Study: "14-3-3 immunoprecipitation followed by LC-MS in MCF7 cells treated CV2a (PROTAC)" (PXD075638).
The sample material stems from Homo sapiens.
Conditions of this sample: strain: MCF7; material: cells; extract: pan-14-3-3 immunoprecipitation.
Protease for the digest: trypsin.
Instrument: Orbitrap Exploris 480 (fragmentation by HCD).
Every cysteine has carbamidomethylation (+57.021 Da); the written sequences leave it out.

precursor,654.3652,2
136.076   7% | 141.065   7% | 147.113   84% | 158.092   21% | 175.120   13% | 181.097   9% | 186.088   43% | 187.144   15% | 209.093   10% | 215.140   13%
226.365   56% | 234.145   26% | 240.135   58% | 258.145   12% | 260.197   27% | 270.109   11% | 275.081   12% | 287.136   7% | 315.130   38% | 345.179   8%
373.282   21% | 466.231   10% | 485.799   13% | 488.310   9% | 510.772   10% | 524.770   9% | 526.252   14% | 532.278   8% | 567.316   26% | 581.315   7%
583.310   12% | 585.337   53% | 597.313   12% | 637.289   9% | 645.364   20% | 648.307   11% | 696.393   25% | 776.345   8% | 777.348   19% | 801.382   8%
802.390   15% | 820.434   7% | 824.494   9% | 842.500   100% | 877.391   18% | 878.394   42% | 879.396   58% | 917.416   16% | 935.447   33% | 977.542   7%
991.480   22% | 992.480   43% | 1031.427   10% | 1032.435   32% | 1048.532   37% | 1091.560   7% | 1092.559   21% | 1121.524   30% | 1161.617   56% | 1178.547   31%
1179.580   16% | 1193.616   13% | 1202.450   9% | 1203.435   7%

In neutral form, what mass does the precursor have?
Taking the proton mass 1.00728 off the m/z and then multiplying by 2 gives 1306.716 Da.

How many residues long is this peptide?
11 amino acid residues.

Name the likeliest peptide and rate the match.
{"(pyro)-QPEKPKEDLLK": "99%"}

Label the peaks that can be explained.
147.113,y1
181.097,a2
209.093,b2
260.197,y2
373.282,y3
466.231,b4
485.799,y8²⁺
488.310,y4
524.770,b9²⁺
581.315,b10²⁺
583.310,int PKEDL
645.364,parent-H2O²⁺
696.393,int PKEDLL
824.494,y7-H2O
842.500,y7
935.447,b8
1048.532,b9
1161.617,b10

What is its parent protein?
Protein FAM83B (FAM83B, Q5T0W9), residues 695 to 705.

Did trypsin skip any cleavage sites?
1 missed: after K6.

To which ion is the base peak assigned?
The peak at m/z 842.500 is y7: the last 7 residues (PKEDLLK), charge 1+.

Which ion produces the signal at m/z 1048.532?
The peak at m/z 1048.532 is b9: the first 9 residues (QPEKPKEDL), charge 1+.